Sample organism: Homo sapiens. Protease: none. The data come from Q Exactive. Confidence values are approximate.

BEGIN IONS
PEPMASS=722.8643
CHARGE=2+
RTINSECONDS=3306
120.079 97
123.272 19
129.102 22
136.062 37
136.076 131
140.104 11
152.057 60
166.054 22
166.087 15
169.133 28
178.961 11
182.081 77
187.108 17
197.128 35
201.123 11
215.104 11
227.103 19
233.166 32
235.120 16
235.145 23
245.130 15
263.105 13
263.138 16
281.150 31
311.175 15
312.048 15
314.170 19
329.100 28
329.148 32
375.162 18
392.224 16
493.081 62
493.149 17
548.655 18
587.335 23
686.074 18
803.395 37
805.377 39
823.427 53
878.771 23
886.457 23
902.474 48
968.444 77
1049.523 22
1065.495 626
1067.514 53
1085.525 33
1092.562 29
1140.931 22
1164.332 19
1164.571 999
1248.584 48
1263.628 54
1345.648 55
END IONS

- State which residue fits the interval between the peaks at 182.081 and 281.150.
  gap=99.069; residue=valine (V); residue mass=99.068

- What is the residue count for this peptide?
  Length: 12 residues.

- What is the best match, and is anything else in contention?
  #1 VPYARVSEFDVY, 0.99

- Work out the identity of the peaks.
  182.081 (y1), 281.150 (y2), 1085.525 (y9), 1248.584 (y10), 1345.648 (y11), 197.128 (b2), 587.335 (b5), 902.474 (b8), 1164.571 (b10), 1263.628 (b11), 263.138 (y2-H2O), 1067.514 (y9-H2O), 169.133 (a2), 187.108 (internal-VS), 215.104 (internal-DV), 263.105 (internal-FD), 120.079 (imm. F), 136.076 (imm. Y)

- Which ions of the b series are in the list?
  b2, b5, b8, b10 and b11.

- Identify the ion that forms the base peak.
  It is b10 at m/z 1164.571: the first 10 residues (VPYARVSEFD), charge 1+.

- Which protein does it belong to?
  Protein SHQ1 homolog (SHQ1, Q6PI26), residues 21 to 32.